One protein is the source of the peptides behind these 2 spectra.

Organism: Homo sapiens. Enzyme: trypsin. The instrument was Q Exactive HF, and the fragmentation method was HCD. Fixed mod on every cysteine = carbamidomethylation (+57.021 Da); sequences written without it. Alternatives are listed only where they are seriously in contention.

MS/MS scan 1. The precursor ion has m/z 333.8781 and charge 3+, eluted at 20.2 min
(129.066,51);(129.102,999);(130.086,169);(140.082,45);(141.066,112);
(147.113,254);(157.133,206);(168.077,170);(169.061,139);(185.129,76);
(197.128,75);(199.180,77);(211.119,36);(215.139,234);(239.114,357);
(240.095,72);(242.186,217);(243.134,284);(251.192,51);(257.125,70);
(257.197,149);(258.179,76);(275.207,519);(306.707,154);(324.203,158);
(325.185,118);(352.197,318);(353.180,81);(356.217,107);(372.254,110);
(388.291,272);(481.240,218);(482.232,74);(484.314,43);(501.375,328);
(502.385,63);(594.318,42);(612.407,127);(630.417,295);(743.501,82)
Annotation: 129.07 -> int(GA); 129.10 -> y1-H2O; 130.09 -> y1-NH3; 147.11 -> y1; 157.13 -> int(AL-CO); 168.08 -> b2-H2O; 169.06 -> b2-NH3; 185.13 -> int(AL); 215.14 -> int(LE-CO); 239.11 -> b3-H2O; 240.10 -> b3-NH3; 242.19 -> int(IK); 243.13 -> int(LE); 251.19 -> y4++; 257.13 -> b3; 257.20 -> y2-H2O; 258.18 -> y2-NH3; 275.21 -> y2; 306.71 -> y5-H2O++; 352.20 -> b4-H2O; 353.18 -> b4-NH3; 356.22 -> int(LEL); 372.25 -> y6++; 388.29 -> y3; 481.24 -> b5-H2O; 484.31 -> int(ELIK); 501.38 -> y4; 594.32 -> b6-H2O; 612.41 -> y5-H2O; 630.42 -> y5; 743.50 -> y6
First choice: QGALELIKK [confident, 99%]

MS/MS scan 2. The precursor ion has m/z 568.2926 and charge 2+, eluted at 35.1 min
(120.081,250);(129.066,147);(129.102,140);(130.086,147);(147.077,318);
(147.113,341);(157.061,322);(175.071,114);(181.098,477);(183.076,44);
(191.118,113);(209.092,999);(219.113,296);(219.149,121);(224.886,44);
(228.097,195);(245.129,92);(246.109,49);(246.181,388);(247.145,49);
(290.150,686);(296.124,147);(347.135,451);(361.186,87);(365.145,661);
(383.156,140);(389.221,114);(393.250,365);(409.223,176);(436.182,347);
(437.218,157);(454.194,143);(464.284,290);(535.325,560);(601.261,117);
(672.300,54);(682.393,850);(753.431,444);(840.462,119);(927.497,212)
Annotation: 120.08 -> immonium F; 129.10 -> y1-H2O; 130.09 -> y1-NH3; 147.08 -> int(SS-CO); 147.11 -> y1; 157.06 -> int(SS-H2O); 175.07 -> int(SS); 181.10 -> a2; 191.12 -> int(AF-CO); 209.09 -> b2; 219.11 -> int(AF); 219.15 -> int(FV-CO); 228.10 -> int(SSA-H2O); 246.11 -> int(SSA); 246.18 -> y2; 247.15 -> int(FV); 290.15 -> int(AFA); 296.12 -> b3; 361.19 -> int(AFAA); 365.15 -> b4-H2O; 383.16 -> b4; 389.22 -> int(AAFV); 393.25 -> y3; 436.18 -> b5-H2O; 437.22 -> int(FAAF); 454.19 -> b5; 464.28 -> y4; 535.33 -> y5; 601.26 -> b6; 672.30 -> b7; 682.39 -> y6; 753.43 -> y7; 840.46 -> y8; 927.50 -> y9
First choice: [Gln->pyro-Glu]-QPSSAFAAFVK [confident, 99%]

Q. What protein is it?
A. Complement C3 (C3, P01024).